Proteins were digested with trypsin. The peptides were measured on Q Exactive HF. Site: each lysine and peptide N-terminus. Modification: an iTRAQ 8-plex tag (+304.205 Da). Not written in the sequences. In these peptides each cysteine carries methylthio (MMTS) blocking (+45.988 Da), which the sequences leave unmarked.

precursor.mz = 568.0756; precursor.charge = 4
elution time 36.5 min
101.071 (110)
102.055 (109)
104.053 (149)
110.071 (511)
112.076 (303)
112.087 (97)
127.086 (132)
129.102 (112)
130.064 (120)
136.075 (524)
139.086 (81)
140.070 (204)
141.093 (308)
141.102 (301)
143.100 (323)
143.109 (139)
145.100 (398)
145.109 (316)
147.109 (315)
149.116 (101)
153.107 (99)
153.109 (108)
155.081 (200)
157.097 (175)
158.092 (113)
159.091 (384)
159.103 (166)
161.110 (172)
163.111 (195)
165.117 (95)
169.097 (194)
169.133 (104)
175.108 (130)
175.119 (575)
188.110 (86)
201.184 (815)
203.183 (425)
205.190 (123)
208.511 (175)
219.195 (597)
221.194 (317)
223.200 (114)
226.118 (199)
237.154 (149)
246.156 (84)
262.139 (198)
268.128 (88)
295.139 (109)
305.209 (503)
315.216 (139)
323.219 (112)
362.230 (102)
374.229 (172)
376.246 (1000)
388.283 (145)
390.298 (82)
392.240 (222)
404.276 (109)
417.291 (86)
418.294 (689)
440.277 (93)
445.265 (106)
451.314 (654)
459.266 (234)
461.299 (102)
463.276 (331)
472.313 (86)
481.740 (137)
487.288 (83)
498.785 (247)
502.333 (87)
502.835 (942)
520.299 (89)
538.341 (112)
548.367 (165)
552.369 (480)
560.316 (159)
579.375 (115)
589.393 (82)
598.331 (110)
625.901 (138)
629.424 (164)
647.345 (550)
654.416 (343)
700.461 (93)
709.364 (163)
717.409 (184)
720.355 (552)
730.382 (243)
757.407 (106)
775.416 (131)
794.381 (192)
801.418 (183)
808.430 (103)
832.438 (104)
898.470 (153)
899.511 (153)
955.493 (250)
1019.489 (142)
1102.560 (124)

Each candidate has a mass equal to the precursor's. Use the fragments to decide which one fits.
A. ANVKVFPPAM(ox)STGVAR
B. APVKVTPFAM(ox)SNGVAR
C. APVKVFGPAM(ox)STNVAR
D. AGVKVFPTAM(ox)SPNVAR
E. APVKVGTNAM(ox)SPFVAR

C, that is, APVKVFGPAM(ox)STNVAR.

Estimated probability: 99%
Peaks accounted for: b1 at 376.25 | b4++ at 502.84 | y1 at 175.12 | y6 at 647.35 | b5++ at 552.37 | b7++ at 654.42 | y10-CH4SO at 955.49 | y7-CH4SO at 730.38 | y4 at 459.27 | internal GPA at 226.12 | y7 at 794.38 | y8-CH4SO at 801.42 | internal PVK at 629.42 | y5 at 560.32 | y9-CH4SO at 898.47 | Imm-M at 104.05 | y10 at 1019.49 | b6++ at 625.90 | y9++ at 481.74 | y11-CH4SO at 1102.56 | y1-NH3 at 158.09 | Imm-R-NH3 at 112.09 | y2 at 246.16